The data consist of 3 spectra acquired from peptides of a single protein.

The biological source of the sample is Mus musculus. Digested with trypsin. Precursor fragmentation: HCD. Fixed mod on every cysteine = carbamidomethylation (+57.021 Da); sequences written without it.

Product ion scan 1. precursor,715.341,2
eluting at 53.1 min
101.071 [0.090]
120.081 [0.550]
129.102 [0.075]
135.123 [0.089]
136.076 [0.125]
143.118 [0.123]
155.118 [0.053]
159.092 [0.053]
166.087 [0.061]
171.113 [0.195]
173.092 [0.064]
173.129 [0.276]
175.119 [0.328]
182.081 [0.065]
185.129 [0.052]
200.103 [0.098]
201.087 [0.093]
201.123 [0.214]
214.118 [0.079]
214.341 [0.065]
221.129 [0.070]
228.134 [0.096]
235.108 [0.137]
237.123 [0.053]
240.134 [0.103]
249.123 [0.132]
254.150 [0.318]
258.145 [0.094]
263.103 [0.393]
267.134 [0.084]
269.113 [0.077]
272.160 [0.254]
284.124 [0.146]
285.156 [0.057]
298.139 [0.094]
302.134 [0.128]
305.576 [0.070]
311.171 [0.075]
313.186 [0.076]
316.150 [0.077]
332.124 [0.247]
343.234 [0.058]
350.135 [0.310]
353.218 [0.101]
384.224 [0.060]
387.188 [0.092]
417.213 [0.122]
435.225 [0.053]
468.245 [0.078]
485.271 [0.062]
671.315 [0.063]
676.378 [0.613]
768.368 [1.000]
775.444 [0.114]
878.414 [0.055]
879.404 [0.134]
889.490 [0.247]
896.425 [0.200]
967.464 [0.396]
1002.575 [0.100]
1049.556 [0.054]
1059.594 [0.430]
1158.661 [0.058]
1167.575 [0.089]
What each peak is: y1 (175.119) | y5 (671.315) | y6 (768.368) | y7 (896.425) | y8 (967.464) | y10 (1167.575) | b2 (263.103) | b3 (350.135) | y7-H2O (878.414) | y7-NH3 (879.404) | b3-H2O (332.124) | a2 (235.108) | SLA-H2O internal (254.150) | SLA internal (272.160) | DSL-H2O internal (298.139) | LAQ internal (313.186) | DSL internal (316.150) | DSLA internal (387.188) | immonium Q (101.071) | immonium F (120.081)
Proposed sequence: FDSLAQPSFFDR [secure]

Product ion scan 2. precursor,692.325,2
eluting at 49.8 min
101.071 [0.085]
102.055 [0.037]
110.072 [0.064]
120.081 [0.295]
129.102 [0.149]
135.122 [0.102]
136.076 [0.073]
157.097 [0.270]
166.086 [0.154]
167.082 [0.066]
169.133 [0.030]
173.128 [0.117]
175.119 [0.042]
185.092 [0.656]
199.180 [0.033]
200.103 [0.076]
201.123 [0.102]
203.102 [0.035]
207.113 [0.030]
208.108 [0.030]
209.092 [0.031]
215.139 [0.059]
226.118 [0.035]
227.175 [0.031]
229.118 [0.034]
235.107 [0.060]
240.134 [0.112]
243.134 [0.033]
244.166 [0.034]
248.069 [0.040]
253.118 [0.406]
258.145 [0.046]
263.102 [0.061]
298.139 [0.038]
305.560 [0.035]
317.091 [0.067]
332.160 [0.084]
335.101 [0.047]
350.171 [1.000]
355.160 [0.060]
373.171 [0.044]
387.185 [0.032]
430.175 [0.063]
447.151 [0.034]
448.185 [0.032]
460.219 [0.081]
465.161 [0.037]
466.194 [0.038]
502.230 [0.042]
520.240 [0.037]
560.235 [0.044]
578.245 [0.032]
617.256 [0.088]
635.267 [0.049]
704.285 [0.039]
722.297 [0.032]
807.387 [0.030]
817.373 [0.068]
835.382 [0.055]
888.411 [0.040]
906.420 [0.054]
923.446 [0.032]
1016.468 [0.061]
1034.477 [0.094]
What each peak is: y1 (166.086) | y2 (253.118) | y3 (350.171) | b2 (258.145) | b3 (373.171) | b4 (520.240) | b5 (635.267) | b6 (722.297) | b7 (835.382) | b8 (906.420) | b9 (1034.477) | y2-H2O (235.107) | y3-H2O (332.160) | y4-H2O (460.219) | b2-H2O (240.134) | b3-H2O (355.160) | b4-H2O (502.230) | b5-H2O (617.256) | b6-H2O (704.285) | b7-H2O (817.373) | b8-H2O (888.411) | b9-H2O (1016.468) | a1 (102.055) | a7 (807.387) | PS-CO internal (157.097) | PS-H2O internal (167.082) | SL-CO internal (173.128) | PS internal (185.092) | AQ internal (200.103) | SL internal (201.123) | QP internal (226.118) | DF internal (263.102) | DSLA internal (387.185) | DFDS internal (465.161) | immonium Q (101.071) | immonium F (120.081)
Proposed sequence: EKDFDSLAQPSF [secure]

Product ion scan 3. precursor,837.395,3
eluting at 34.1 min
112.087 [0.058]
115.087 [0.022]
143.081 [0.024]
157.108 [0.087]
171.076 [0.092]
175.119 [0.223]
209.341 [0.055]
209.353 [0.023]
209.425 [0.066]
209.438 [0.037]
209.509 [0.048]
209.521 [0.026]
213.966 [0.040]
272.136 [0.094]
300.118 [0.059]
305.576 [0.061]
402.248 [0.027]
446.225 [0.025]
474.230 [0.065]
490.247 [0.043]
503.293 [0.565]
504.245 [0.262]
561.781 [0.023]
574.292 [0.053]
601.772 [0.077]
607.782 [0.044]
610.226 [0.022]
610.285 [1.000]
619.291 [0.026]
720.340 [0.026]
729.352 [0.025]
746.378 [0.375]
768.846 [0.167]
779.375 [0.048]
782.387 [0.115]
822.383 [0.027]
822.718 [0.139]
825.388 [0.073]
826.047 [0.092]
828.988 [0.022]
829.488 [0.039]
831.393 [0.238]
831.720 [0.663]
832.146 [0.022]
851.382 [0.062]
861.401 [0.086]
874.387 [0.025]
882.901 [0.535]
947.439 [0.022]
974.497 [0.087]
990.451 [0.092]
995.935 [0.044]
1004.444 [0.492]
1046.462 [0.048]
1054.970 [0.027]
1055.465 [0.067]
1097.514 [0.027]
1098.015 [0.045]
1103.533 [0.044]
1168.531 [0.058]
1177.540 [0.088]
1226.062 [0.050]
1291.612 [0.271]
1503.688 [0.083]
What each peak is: y1 (175.119) | y3 (402.248) | y4 (503.293) | y6 (746.378) | y7 (861.401) | y8 (974.497) | y9 (1103.533) | y11 (1291.612) | y13 (1503.688) | y20^2+ (1177.540) | b5 (619.291) | b6 (720.340) | b7 (851.382) | b8^2+ (504.245) | b10^2+ (610.285) | b13^2+ (768.846) | b14^2+ (825.388) | b15^2+ (882.901) | b17^2+ (1004.444) | b18^2+ (1054.970) | b20^2+ (1168.531) | y1-H2O (157.108) | y2-NH3 (272.136) | y6-NH3 (729.352) | b8-NH3 (990.451) | b10-NH3^2+ (601.772) | b15-NH3^2+ (874.387) | b17-NH3^2+ (995.935) | b18-NH3^2+ (1046.462) | precursor-H2O^3+ (831.393) | precursor-NH3^3+ (831.720) | PDS internal (300.118) | immonium R-NH3 (112.087)
Proposed sequence: RNNYATMRPDSTEIDQDTINR [secure]

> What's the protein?
Collagen alpha-2(VI) chain (Col6a2, Q02788).

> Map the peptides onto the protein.
RNNYATMRPDSTEIDQDTINR (228-248), EKDFDSLAQPSF (1014-1025), FDSLAQPSFFDR (1017-1028).

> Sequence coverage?
That is 36 of 1034 residues, so 3%.